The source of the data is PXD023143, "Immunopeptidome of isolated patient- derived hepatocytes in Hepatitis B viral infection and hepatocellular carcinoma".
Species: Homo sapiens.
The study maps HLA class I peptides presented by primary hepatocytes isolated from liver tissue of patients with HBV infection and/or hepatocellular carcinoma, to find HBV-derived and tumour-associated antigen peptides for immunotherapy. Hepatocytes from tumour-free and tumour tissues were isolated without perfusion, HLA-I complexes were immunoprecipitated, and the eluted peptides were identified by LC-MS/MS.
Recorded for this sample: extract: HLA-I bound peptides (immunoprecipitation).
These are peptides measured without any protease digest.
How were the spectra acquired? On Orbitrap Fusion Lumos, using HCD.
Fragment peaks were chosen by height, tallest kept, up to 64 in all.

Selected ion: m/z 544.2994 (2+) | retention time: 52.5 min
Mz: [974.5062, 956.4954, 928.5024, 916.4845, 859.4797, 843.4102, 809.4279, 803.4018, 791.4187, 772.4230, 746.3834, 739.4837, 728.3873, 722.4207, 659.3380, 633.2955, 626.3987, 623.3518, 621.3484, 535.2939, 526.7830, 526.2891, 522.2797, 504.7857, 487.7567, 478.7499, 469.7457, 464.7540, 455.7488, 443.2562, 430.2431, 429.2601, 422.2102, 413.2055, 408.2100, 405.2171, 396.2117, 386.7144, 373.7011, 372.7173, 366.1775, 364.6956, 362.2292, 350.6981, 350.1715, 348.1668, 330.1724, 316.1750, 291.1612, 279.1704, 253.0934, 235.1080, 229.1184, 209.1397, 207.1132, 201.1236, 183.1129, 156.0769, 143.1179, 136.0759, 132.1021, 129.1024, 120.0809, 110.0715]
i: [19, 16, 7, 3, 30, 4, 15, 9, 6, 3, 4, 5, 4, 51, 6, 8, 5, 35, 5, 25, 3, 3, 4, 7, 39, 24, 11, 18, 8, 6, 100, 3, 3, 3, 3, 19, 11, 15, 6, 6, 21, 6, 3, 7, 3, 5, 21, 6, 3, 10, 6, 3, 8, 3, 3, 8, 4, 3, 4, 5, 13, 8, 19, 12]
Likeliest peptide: LDHVRTSFL [99%]
Calculated mass: 1086.5822 Da
Explained intensity: 71%
Bonds covered: 7 of 8
Species: Homo sapiens
Neutral mass: 1086.584 Da
Order taken from the database: T6-S7
Matched peaks: 110.0715 imm. H; 120.0809 imm. F; 132.1021 y1; 201.1236 a2; 207.1132 SF-CO internal; 229.1184 b2; 235.1080 SF internal; 253.0934 DH internal; 279.1704 y2; 348.1668 b3-H2O; 366.1775 b3; 396.2117 b7-H2O 2+; 405.2171 b7 2+; 430.2431 y7 2+; 469.7457 b8-H2O 2+; 478.7499 b8 2+; 487.7567 y8 2+; 535.2939 prec-H2O 2+; 621.3484 b5; 623.3518 y5; 722.4207 y6; 791.4187 b7-H2O; 809.4279 b7; 859.4797 y7; 928.5024 a8; 956.4954 b8; 974.5062 y8